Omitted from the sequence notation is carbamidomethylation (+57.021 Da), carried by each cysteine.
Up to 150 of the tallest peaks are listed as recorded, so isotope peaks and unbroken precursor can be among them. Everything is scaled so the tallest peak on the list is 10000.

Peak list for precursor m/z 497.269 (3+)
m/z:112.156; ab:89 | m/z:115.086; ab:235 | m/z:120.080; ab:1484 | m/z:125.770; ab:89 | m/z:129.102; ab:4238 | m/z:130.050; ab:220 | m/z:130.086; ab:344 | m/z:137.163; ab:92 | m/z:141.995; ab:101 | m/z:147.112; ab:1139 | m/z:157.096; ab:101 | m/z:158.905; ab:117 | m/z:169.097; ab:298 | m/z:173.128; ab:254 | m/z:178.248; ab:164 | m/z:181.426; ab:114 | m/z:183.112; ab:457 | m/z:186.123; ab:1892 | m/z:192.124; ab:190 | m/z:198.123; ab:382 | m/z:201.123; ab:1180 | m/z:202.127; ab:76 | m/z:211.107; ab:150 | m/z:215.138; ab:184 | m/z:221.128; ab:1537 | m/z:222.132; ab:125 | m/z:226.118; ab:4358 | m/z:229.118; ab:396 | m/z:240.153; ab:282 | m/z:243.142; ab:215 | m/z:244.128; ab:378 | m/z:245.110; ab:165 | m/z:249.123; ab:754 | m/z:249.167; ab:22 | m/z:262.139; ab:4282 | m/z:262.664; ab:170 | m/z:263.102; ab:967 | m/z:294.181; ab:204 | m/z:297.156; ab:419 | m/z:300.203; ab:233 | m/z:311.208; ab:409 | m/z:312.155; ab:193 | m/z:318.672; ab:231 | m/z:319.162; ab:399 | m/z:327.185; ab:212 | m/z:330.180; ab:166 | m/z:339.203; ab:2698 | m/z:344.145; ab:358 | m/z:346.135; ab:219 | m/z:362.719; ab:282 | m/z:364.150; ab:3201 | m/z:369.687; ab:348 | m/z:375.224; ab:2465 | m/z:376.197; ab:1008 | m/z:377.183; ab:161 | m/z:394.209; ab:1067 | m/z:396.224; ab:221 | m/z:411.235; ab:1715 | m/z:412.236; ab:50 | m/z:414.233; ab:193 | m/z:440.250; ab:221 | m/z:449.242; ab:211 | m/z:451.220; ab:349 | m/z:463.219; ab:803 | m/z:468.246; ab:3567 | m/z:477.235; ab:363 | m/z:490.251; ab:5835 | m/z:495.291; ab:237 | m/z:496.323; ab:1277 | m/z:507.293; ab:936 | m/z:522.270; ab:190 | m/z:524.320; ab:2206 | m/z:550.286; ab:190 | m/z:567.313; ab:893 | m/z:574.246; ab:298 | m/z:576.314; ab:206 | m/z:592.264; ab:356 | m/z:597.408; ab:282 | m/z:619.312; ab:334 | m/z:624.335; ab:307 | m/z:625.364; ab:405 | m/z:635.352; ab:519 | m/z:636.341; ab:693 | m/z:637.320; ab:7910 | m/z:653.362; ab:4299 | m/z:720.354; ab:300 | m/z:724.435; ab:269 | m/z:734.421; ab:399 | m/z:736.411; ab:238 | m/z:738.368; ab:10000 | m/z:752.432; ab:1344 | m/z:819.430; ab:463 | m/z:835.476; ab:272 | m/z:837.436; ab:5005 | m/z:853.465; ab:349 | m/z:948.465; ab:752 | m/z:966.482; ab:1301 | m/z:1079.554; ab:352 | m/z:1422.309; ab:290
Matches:
  GKPQIEVTFDIDK - almost certain
Calculated monoisotopic mass: 1488.7824 Da; Cleavages seen: 10 of 12; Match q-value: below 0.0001; Protein: Chaperone protein DnaK (dnaK, P45554); Species: Staphylococcus aureus; Neutral mass: 1488.785 Da; Stretches of unproven order: G1-K2, P3-Q4
Peaks accounted for:
| m/z | ion |
|---|---|
| 120.080 | immonium F |
| 129.102 | y1-H2O |
| 130.086 | y1-NH3 |
| 147.112 | y1 |
| 169.097 | b2-NH3 |
| 173.128 | internal VT-CO |
| 183.112 | internal VT-H2O |
| 186.123 | b2 |
| 198.123 | internal PQ-CO |
| 201.123 | internal VT |
| 202.127 | internal VT+i |
| 211.107 | internal EV-H2O |
| 221.128 | internal TF-CO |
| 222.132 | internal TF-CO+i |
| 226.118 | internal PQ |
| 229.118 | internal EV |
| 244.128 | y2-H2O |
| 245.110 | y2-NH3 |
| 249.123 | internal TF |
| 262.139 | y2 |
| 262.664 | b5^2 |
| 263.102 | internal FD |
| 318.672 | b6-NH3^2 |
| 319.162 | y5^2 |
| 327.185 | b6^2 |
| 339.203 | internal PQI |
| 344.145 | internal DID |
| 364.150 | internal TFD |
| 369.687 | y6^2 |
| 375.224 | y3 |
| 394.209 | b4-NH3 |
| 411.235 | b4 |
| 412.236 | b4+i |
| 463.219 | internal VTFD |
| 468.246 | internal PQIE |
| 477.235 | internal EVTF |
| 490.251 | y4 |
| 496.323 | a5 |
| 507.293 | b5-NH3 |
| 524.320 | b5 |
| 567.313 | internal PQIEV |
| 619.312 | y5-H2O |
| 625.364 | a6 |
| 635.352 | b6-H2O |
| 636.341 | b6-NH3 |
| 637.320 | y5 |
| 653.362 | b6 |
| 720.354 | y6-H2O |
| 724.435 | a7 |
| 734.421 | b7-H2O |
| 738.368 | y6 |
| 752.432 | b7 |
| 819.430 | y7-H2O |
| 835.476 | b8-H2O |
| 837.436 | y7 |
| 948.465 | y8-H2O |
| 966.482 | y8 |
| 1079.554 | y9 |

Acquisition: Organism: Staphylococcus aureus. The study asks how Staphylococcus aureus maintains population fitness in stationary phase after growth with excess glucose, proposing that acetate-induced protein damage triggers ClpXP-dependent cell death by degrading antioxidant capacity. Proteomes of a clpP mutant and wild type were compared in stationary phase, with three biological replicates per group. The digestion used trypsin. MS/MS acquired on Orbitrap Fusion Lumos.